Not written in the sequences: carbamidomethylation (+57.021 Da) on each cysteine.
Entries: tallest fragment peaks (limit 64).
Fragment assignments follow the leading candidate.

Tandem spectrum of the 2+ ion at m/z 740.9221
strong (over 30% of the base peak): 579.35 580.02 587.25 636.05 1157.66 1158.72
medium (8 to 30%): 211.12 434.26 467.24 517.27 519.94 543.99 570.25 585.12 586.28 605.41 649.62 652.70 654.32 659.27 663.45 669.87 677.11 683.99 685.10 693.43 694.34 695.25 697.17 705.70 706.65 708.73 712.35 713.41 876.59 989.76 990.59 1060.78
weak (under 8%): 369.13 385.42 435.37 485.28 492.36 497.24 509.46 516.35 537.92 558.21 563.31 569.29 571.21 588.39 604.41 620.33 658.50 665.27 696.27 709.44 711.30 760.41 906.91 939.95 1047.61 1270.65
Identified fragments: 434.26 -> y4 | 663.45 -> y6 | 876.59 -> y8 | 989.76 -> y9 | 1060.78 -> y10 | 1157.66 -> y11 | 579.35 -> y11++ | 1270.65 -> y12 | 636.05 -> y12++ | 211.12 -> b2 | 492.36 -> b5 | 605.41 -> b6 | 1047.61 -> b10 | 990.59 -> y9 isotope | 1158.72 -> y11 isotope
Putative IDs:
  LPIPAINVNDSVTK (99%)
Calculated mass: 1479.8297 Da
Error: -0.0 ppm
Share of listed intensity explained: 44%
Protein match: Adenosylhomocysteinase (TCDM_07587, V5B9M2)
Location: 172-185
Measured neutral mass: 1479.830 Da
Order not shown by the fragments: L1-P2, N7-V8, N9-D10, S11-K14

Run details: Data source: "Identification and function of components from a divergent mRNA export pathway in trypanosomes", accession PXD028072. This sample is of Trypanosoma cruzi Dm28c origin. Sample conditions: strain: Dm28c; genotype: wild type. For digestion, trypsin was used. The mass spectrometer was LTQ Orbitrap XL ETD. The fragment scans are low resolution (about ±0.5 m/z).